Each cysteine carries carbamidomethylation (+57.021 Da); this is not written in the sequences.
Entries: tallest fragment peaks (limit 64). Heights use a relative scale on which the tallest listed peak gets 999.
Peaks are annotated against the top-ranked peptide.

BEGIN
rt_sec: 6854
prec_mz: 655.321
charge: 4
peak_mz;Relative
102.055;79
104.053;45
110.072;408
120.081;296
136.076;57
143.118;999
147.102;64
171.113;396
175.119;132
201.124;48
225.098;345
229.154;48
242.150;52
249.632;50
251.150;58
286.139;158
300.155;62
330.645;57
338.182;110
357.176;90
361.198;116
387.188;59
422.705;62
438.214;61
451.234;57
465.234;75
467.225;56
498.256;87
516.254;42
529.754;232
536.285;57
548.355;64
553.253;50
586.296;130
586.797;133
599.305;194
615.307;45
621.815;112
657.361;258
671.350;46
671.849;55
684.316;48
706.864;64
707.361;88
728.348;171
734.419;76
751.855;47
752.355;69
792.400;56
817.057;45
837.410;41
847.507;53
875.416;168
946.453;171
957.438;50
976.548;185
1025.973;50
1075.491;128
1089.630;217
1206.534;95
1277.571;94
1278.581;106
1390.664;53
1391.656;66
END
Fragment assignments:
- 102.06: immonium E
- 104.05: immonium M
- 110.07: immonium H
- 120.08: immonium F
- 143.12: a2
- 171.11: b2
- 175.12: y1
- 242.15: b3
- 249.63: y3²⁺
- 251.15: int LH
- 286.14: int VAD
- 300.16: y4²⁺
- 357.18: b4
- 361.20: y2
- 438.21: y6²⁺
- 498.26: y3
- 599.31: y4
- 671.35: b13²⁺
- 671.85: b13²⁺ isotope
- 706.86: b14²⁺
- 707.36: b14²⁺ isotope
- 728.35: y5
- 875.42: y6
- 946.45: y7
- 1075.49: y8
- 1206.53: y9
- 1277.57: y10
- 1278.58: y10 isotope
- 1390.66: y11
- 1391.66: y11 isotope
Suggested sequence: AVADVLHGAQHELAMEAFETHWR 99%
Modifications: none; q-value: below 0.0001; Protein match: Dynein axonemal heavy chain 7 (CHLRE_05g244250v5, A0A2K3DSC5); Taxon: Chlamydomonas reinhardtii; Neutral mass: 2617.255 Da; Order not shown by the fragments: A1-V2, V5-E12

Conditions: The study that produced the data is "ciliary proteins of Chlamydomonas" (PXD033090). The origin of the sample is Chlamydomonas reinhardtii. Sample conditions: strain: 21gr (CC-1690, mt+); genotype: wild type; material: cilia. Proteins were proteolysed with trypsin. For these measurements the instrument was Q Exactive HF and fragmentation was done by HCD.